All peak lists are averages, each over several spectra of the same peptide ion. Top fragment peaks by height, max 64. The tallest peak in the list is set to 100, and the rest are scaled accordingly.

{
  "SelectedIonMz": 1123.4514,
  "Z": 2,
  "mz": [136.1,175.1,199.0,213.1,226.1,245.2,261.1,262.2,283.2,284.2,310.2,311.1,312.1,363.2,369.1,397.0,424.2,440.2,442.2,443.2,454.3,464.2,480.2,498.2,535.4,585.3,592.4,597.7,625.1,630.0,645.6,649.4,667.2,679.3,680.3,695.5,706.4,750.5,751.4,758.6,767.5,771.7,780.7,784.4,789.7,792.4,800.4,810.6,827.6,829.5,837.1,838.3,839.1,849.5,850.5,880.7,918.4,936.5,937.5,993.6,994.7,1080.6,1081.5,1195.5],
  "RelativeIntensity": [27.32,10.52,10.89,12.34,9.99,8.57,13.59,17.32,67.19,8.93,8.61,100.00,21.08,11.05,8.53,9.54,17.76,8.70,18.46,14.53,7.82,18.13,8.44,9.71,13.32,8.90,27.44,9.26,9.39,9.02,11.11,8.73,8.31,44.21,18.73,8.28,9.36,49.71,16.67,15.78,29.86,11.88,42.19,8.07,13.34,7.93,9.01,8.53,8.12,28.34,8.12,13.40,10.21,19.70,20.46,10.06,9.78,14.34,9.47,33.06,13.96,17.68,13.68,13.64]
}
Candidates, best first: {"FYMEPDTS[Phospho]DSGSVASGATTSR": "70%", "FYMEPDT[Phospho]SDSGSVASGATTSR": "30%"}
Peak labels (first sequence):
* 311.1 = b2
* 283.2 = a2
* 750.5 = y8
* 679.3 = y7
* 993.6 = y11
* 592.4 = y6
* 136.1 = Y immonium
* 849.5 = y9
* 680.3 = y7 isotope
* 442.2 = b3
* 464.2 = y4
* 424.2 = b3-18
* 1080.6 = y12
* 262.2 = y2
* 751.4 = y8 isotope
* 936.5 = y10
* 994.7 = y11 isotope
* 1081.5 = y12 isotope
* 1195.5 = y13
* 535.4 = y5
* 363.2 = y3
* 175.1 = y1
* 937.5 = y10 isotope
* 245.2 = y2-17

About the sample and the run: The analysed material came from Zea mays. Peptide fragmentation: HCD. The fragment scans are low resolution (about ±0.5 m/z).